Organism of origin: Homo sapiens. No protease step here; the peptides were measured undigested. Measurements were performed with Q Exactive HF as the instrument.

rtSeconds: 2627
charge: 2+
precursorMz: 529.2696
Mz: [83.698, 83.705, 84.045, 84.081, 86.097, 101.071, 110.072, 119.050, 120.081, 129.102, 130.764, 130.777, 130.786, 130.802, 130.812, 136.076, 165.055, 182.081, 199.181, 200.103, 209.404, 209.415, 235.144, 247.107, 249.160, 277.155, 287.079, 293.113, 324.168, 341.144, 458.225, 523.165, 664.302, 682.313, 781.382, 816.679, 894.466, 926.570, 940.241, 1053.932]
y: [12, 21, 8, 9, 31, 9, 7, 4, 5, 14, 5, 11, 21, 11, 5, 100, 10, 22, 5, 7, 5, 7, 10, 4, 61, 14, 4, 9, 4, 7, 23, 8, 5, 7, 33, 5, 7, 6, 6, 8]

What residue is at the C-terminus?
Valine, written V.

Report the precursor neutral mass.
1056.525 Da, calculated as (m/z − 1.00728) × 2.

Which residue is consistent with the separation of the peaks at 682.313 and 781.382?
Between the peaks lies a gap of 99.069, matching valine (V), for which the residue mass is 99.068.

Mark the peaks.
Imm-Y 136.076 | a2 249.160 | y7 781.382 | Imm-L/I 86.097 | y4 458.225 | b2 277.155 | Imm-E-H2O 84.045 | y8 894.466 | y6 682.313 | Imm-H 110.072 | PNE internal 341.144 | y6-H2O 664.302 | VSH internal 324.168

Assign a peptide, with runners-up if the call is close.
{"YLVSHPNEV": 0.99}

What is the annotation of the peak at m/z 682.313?
m/z 682.313 is labelled y6, which refers to the last 6 residues (SHPNEV), charge 1+.

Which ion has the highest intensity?
m/z 136.076 is identified as Imm-Y, representing the immonium ion of tyrosine.